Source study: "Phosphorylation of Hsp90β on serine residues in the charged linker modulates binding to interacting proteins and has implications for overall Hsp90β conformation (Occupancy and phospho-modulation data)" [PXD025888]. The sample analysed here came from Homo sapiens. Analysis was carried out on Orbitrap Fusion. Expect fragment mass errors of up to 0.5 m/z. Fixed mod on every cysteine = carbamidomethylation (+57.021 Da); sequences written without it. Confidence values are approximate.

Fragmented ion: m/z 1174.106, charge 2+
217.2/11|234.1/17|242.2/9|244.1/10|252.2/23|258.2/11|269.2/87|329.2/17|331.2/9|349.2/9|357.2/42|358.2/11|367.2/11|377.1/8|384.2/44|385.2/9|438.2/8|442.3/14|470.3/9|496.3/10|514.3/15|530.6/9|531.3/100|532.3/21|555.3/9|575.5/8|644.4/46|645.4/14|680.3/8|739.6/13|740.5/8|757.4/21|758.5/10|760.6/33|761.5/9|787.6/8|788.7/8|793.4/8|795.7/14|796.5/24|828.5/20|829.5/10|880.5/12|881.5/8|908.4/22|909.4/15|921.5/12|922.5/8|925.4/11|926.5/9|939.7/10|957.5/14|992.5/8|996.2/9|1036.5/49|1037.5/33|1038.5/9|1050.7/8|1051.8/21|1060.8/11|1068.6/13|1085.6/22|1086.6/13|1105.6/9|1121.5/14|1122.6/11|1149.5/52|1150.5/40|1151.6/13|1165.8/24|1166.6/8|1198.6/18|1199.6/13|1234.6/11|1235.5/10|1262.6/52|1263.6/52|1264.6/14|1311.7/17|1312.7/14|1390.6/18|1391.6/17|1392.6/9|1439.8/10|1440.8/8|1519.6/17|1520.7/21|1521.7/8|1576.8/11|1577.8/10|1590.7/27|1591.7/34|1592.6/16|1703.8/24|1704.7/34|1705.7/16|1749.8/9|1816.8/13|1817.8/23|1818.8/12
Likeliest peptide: IDQLEGDHQLIQEALIFDNK[Label:13C(6)15N(2)] [very strong]
Modifications: a heavy SILAC label on K20
Formula: C97[13C]6H163N25[15N]2O35
Explained intensity: 64%
Bonds covered: 14 of 19
Source protein: Alpha-actinin-1 (ACTN1, P12814)
Protein positions: 685-704
Organism: Homo sapiens
Observed mass: 2346.197 Da
Order not shown by the fragments: I1-Q3, E5-D7, N19-K20
Labelled peaks: y2 269.2, y3 384.2, y4 531.3, y5 644.4, y6 757.4, y7 828.5, y8 957.5, y9 1085.6, y10 1198.6, y11 1311.7, y12 1439.8, y13 1576.8, y16²⁺ 939.7, y17²⁺ 996.2, b3 357.2, b4 470.3, b8 908.4, b9 1036.5, b10 1149.5, b11 1262.6, b12 1390.6, b13 1519.6, b13²⁺ 760.6, b14 1590.7, b15 1703.8, y2-NH3 252.2, y9-NH3 1068.6, a3 329.2, a4 442.3, a8 880.5, a10 1121.5, b3 isotope 358.2, y3 isotope 385.2, y4 isotope 532.3, y5 isotope 645.4, y6 isotope 758.5, y7 isotope 829.5, b8 isotope 909.4, b9 isotope 1037.5, y9 isotope 1086.6, b10 isotope 1150.5, y10 isotope 1199.6, b11 isotope 1263.6, y11 isotope 1312.7, b12 isotope 1391.6, y12 isotope 1440.8, y13 isotope 1577.8